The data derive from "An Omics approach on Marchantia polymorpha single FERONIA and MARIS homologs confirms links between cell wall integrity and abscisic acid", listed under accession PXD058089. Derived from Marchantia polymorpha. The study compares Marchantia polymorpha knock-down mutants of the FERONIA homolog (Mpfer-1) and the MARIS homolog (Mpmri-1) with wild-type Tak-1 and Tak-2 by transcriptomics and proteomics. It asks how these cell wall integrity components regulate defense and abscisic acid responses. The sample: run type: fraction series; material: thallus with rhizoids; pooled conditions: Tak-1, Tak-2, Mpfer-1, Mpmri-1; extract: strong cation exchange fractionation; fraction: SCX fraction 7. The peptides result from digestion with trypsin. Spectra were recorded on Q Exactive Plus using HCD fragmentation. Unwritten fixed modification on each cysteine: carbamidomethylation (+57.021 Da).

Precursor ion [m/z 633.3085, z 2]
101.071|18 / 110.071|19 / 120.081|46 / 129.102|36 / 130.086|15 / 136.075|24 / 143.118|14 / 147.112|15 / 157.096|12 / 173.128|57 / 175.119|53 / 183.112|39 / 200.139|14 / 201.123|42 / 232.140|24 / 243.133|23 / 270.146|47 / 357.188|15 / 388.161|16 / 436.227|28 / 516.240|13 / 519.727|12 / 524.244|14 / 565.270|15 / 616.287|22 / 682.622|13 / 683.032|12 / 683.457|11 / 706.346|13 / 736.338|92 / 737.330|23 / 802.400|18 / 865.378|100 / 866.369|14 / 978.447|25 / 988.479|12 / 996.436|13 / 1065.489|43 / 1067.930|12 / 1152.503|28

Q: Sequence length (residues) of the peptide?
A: Residue count: 12.

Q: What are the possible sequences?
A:
- LSSLEGNEGFGR (confidence 99%)

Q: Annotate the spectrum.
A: 175.12: y1 | 232.14: y2 | 436.23: y4 | 565.27: y5 | 736.34: y7 | 865.38: y8 | 1065.49: y10 | 201.12: b2 | 524.24: y10-H2O²⁺ | 183.11: b2-H2O | 270.15: b3-H2O | 173.13: a2 | 243.13: LE internal | 120.08: imm F

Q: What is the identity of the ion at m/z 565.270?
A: The signal at m/z 565.270 is annotated y5: the last 5 residues (EGFGR), charge 1+.

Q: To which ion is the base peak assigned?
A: The peak at m/z 865.378 is y8: the last 8 residues (EGNEGFGR), charge 1+.